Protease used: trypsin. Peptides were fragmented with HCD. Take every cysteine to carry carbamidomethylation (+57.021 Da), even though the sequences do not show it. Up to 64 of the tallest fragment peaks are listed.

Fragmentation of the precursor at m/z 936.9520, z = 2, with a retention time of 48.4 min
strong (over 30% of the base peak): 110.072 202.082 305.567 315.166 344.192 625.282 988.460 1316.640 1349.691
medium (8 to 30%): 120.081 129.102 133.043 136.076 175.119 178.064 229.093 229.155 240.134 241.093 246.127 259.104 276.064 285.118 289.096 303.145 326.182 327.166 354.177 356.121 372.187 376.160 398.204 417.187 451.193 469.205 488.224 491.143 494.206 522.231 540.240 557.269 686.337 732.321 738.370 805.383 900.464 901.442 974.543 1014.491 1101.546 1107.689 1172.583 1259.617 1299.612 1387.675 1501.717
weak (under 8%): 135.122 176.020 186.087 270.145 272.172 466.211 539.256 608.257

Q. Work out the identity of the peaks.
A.
| m/z | ion |
|---|---|
| 303.145 | y2 |
| 417.187 | y3 |
| 488.224 | y4 |
| 625.282 | y5 |
| 738.370 | y6 |
| 988.460 | y8 |
| 1101.546 | y9 |
| 1172.583 | y10 |
| 1259.617 | y11 |
| 1316.640 | y12 |
| 1387.675 | y13 |
| 1501.717 | y14 |
| 202.082 | b3 |
| 259.104 | b4 |
| 372.187 | b5 |
| 557.269 | b7 |
| 608.257 | y5-NH3 |
| 1299.612 | y12-NH3 |
| 241.093 | b4-H2O |
| 354.177 | b5-H2O |
| 469.205 | b6-NH3 |
| 539.256 | b7-H2O |
| 540.240 | b7-NH3 |
| 344.192 | a5 |
| 186.087 | int(NA) |
| 315.166 | int(GSGL) |
| 110.072 | immonium H |
| 120.081 | immonium F |
| 136.076 | immonium Y |

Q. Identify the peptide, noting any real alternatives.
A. GGSGLNAGSALSYIHANHF
Probability: 99%